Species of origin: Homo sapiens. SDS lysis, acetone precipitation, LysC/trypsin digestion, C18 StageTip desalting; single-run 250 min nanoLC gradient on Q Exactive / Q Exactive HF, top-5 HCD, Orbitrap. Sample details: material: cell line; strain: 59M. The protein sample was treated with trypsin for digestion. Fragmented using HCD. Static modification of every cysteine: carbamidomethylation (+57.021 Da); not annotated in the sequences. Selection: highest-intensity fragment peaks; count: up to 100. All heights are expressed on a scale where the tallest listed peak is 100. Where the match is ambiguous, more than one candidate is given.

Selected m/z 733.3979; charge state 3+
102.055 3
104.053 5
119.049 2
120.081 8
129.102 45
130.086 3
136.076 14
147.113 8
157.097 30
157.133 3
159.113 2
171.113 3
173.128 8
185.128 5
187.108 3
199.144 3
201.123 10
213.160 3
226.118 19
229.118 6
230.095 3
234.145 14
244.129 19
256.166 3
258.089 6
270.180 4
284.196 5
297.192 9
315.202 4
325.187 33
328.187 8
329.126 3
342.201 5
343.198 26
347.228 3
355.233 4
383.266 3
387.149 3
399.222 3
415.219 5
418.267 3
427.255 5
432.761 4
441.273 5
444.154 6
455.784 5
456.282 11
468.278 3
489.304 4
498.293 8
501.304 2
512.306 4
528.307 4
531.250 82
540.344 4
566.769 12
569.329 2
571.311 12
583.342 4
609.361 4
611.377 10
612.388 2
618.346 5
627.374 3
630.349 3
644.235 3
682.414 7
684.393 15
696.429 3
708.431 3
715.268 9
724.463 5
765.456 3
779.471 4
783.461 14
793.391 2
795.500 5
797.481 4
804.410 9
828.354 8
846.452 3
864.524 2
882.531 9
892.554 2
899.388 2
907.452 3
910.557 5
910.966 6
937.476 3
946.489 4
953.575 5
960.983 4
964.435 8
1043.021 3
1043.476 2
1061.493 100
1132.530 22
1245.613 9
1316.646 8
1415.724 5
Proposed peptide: (carb)-LSVLDLVVALAPCADEAAISK (0.99)
Modifications: carbamylation on the N-terminus | Theoretical neutral mass: 2197.1664 Da | Error: +2.5 ppm | Protein's organism: Homo sapiens | Neutral mass: 2197.172 Da | Order taken from the database: A14-D15
Ion assignments: imm. E at 102.055 | a1 at 129.102 | y1-NH3 at 130.086 | y1 at 147.113 | b1 at 157.097 | internal AL-CO at 157.133 | internal SV-CO at 159.113 | internal VA at 171.113 | internal AL at 185.128 | internal SV at 187.108 | internal VV at 199.144 | y4-NH3²⁺ at 201.123 | internal VL at 213.160 | b2-H2O at 226.118 | internal LD at 229.118 | internal PC-CO at 230.095 | y2 at 234.145 | b2 at 244.129 | internal ALA at 256.166 | internal PC at 258.089 | internal VVA at 270.180 | internal VAL at 284.196 | a3 at 315.202 | b3-H2O at 325.187 | internal VLD at 328.187 | internal APC at 329.126 | internal LDL at 342.201 | b3 at 343.198 | y3 at 347.228 | internal VALA at 355.233 | internal LVVA at 383.266 | internal ADEA at 387.149 | internal SVLD at 415.219 | y4 at 418.267 | internal DLVV at 427.255 | internal VLDL at 441.273 | internal PCAD at 444.154 | b4 at 456.282 | y5 at 489.304 | y10²⁺ at 531.250 | y11²⁺ at 566.769 | b5 at 571.311 | y6 at 618.346 | internal PCADEA at 644.235 | b6 at 684.393 | b7-H2O at 765.456 | b7 at 783.461 | y8 at 804.410 | b8-H2O at 864.524 | b8 at 882.531 | b9 at 953.575 | y9 at 964.435 | y10-H2O at 1043.476 | y10 at 1061.493 | y11 at 1132.530 | y12 at 1245.613 | y13 at 1316.646 | y14 at 1415.724